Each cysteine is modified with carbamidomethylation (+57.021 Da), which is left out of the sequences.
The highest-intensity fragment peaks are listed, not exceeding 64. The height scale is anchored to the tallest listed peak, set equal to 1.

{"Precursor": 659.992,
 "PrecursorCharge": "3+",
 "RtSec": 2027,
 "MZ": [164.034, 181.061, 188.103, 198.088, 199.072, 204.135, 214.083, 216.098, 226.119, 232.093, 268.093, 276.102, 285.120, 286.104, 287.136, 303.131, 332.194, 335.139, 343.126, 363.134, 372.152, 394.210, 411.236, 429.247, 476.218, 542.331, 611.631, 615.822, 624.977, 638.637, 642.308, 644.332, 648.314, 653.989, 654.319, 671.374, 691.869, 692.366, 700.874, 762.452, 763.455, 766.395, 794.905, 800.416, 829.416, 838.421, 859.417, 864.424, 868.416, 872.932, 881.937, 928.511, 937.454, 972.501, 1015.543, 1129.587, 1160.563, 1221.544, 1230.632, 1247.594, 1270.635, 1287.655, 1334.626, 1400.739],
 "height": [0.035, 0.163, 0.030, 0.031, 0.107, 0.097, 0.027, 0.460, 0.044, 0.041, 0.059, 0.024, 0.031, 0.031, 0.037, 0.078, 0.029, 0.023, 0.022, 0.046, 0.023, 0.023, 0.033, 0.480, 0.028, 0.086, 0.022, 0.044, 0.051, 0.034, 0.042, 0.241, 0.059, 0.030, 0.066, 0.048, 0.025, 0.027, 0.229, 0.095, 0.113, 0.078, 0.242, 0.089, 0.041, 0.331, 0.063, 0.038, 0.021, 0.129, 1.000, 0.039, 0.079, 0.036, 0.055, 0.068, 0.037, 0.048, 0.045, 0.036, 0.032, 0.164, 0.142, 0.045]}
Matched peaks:
mz,ion
204.14,y2 +GK
332.19,y3 +Q
429.25,y4 +P
542.33,y5 +L
671.37,y6 +E
800.42,y7 +E
928.51,y8 +K
1015.54,y9 +S
1129.59,y10 +N
1230.63,y11 +T
615.82,y11++
1287.66,y12 +G
644.33,y12++
1400.74,y13 +L
700.87,y13++
766.40,y14++ +M
794.91,y15++ +G
838.42,y16++ +S
881.94,y17++ +S
216.10,b2 +SQ
303.13,b3 +S
411.24,y4-H2O
1270.64,y12-NH3
691.87,y13-H2O++
692.37,y13-NH3++
829.42,y16-H2O++
872.93,y17-H2O++
937.45,y18-NH3++
198.09,b2-H2O
199.07,b2-NH3
285.12,b3-H2O
286.10,b3-NH3
372.15,b4-H2O
188.10,a2
653.99,precursor-H2O+++
654.32,precursor-NH3+++
214.08,internal SSG-H2O
226.12,internal PQ
232.09,internal SSG
276.10,internal SGM
363.13,internal SSGM
Proposed peptide: SQSSGMLGTNSKEELPQGK
Confidence in the match: confident, 99%
Calculated mass: 1976.9473 Da; Intensity explained: 80%; Cleavages seen: 16 of 18; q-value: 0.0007; Protein match: NADH dehydrogenase [ubiquinone] flavoprotein 3, mitochondrial (Ndufv3, G3HLE5); Species: Cricetulus griseus; Residues the ladder does not order: S1-Q2, G18-K19

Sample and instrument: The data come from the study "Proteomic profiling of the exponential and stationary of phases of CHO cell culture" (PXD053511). Biological source: Cricetulus griseus. enzyme=trypsin. Tandem mass spectra were obtained on Orbitrap Eclipse by means of HCD fragmentation.